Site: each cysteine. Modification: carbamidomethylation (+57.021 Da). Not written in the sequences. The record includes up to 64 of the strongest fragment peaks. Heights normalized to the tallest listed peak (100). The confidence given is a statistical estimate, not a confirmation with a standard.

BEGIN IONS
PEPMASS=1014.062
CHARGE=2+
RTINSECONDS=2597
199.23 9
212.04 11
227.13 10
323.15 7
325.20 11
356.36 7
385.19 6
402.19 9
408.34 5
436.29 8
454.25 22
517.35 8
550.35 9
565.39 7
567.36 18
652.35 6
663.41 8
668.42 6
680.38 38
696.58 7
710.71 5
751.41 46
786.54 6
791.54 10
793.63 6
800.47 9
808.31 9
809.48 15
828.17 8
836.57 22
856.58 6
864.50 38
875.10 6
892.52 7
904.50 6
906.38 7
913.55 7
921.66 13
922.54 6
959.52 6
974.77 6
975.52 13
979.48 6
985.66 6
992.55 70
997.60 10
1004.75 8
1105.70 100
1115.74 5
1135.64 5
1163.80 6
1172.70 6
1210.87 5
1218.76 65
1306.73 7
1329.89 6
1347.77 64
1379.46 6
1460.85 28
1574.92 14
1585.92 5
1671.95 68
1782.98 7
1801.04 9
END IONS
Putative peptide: ILEPNLEILQIAYDQVR
Estimated probability: 99%
Theoretical neutral mass: 2026.1099 Da; Share of listed intensity explained: 74%; Backbone bonds with an ion: 13 of 16; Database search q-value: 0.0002; Observed mass: 2026.109 Da; Residues the ladder does not order: Q15-R17
Peak assignments:
y3: 402.19
y4: 517.35
y5: 680.38
y6: 751.41
y7: 864.50
y8: 992.55
y9: 1105.70
y10: 1218.76
y11: 1347.77
y12: 1460.85
y13: 1574.92
y14: 1671.95
y14++: 836.57
y15: 1801.04
b2: 227.13
b3: 356.36
b5: 567.36
b7: 809.48
b8: 922.54
b10: 1163.80
y3-NH3: 385.19
y8-NH3: 975.52
y15-H2O: 1782.98
b4-NH3: 436.29
b5-NH3: 550.35
b7-H2O: 791.54
b8-H2O: 904.50
a2: 199.23
a6: 652.35
a10: 1135.64

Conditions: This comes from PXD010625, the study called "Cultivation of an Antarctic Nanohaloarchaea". Peptides were generated by digestion with trypsin. Run on Orbitrap Fusion Lumos. The fragment scans are low resolution (about ±0.5 m/z).